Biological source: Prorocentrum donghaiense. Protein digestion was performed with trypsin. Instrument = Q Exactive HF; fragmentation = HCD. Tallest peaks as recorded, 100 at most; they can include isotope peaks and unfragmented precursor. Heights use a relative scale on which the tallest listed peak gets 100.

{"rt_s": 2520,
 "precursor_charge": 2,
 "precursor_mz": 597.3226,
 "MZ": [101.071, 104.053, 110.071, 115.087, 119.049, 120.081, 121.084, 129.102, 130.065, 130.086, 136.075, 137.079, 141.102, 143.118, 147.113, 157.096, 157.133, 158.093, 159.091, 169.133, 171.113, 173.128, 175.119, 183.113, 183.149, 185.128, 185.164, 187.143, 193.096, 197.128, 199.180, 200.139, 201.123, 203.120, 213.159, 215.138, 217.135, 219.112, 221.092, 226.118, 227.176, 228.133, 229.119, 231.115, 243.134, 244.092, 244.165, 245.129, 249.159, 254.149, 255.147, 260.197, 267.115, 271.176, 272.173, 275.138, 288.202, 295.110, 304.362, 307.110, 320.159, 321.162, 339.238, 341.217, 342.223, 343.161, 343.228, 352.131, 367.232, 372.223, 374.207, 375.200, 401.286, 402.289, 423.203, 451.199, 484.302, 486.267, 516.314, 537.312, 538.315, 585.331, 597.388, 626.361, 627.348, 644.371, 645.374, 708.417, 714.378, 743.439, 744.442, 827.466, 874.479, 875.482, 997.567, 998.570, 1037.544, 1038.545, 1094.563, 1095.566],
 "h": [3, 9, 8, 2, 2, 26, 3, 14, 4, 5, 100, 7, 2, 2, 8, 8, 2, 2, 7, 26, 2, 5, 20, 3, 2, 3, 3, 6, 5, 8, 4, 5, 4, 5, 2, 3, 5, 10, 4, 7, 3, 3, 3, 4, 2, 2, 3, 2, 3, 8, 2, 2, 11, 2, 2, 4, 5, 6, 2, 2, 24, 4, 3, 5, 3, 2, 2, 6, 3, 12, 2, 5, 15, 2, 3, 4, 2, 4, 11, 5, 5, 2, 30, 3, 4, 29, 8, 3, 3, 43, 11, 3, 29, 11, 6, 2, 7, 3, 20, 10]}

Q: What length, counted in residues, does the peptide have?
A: Its length is 10 residues.

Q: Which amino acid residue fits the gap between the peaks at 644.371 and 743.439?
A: The residue mass of valine (V) is 99.068, which matches the gap of 99.068.

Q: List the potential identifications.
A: VGYMVQDLLR
Match confidence: 0.99

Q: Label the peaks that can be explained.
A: Q immonium = 101.071, M immonium = 104.053, a2 = 129.102, Y immonium = 136.075, Y immonium M+1 = 137.079, b2 = 157.096, y1-NH3 = 158.093, y1 = 175.119, GY-CO internal = 193.096, LL-CO internal = 199.180, VQ-CO internal = 200.139, DL-CO internal = 201.123, MV-CO internal = 203.120, GY internal = 221.092, LL internal = 227.176, VQ internal = 228.133, DL internal = 229.119, MV internal = 231.115, QD internal = 244.092, YM-CO internal = 267.115, y2-NH3 = 271.176, y2 = 288.202, YM internal = 295.110, b3 = 320.159, b3 M+1 = 321.162, VQD internal = 343.161, GYM internal = 352.131, y6^2 = 372.223, y3 = 401.286, y3 M+1 = 402.289, a4 = 423.203, b4 = 451.199, y4 = 516.314, y5-H2O = 626.361, y5-NH3 = 627.348, y5 = 644.371, y5 M+1 = 645.374, y6 = 743.439, y6 M+1 = 744.442, y7 = 874.479, y7 M+1 = 875.482, y8 = 1037.544, y8 M+1 = 1038.545, y9 = 1094.563, y9 M+1 = 1095.566

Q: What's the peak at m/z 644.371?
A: Ion y5 is the peak at m/z 644.371: the last 5 residues (QDLLR), charge 1+.

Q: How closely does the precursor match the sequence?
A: Theory gives m/z 597.3210; the error is then +2.7 ppm.

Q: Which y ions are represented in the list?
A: y1, y2, y3, y4, y5, y6, y7, y8 and y9.

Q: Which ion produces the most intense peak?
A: m/z 136.075: Y immonium, the immonium ion of tyrosine.